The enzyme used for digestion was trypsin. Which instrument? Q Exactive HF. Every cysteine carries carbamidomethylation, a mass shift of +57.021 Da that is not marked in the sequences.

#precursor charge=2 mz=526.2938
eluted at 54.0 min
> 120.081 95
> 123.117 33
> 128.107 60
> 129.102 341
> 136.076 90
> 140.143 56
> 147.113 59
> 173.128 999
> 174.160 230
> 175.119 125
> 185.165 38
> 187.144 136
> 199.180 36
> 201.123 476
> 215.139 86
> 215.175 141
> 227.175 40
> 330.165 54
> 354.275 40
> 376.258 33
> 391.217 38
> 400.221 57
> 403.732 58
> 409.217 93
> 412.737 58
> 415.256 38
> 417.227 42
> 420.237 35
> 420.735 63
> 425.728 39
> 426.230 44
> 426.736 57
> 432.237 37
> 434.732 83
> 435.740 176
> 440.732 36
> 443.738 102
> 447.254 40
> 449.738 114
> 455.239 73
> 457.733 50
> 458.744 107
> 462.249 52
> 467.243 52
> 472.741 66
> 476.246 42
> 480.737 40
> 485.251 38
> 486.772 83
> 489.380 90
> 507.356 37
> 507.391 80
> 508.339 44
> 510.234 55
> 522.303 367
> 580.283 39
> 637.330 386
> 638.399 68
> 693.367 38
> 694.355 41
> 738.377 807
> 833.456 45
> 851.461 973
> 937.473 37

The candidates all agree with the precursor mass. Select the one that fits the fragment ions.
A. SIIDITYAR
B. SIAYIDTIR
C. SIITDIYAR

The answer is C. Matched b and y ions by option: 6 for A, 4 for B and 9 for C.

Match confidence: secure, 99%
Fragment matches:
  136.076 imm(Y)
  173.128 a2
  175.119 y1
  187.144 internal IT-CO
  199.180 internal II-CO
  201.123 b2
  215.139 internal IT
  227.175 internal II
  330.165 internal ITD
  409.217 y3
  415.256 b4
  417.227 y7-H2O++
  426.230 y7++
  522.303 y4
  637.330 y5
  738.377 y6
  833.456 y7-H2O
  851.461 y7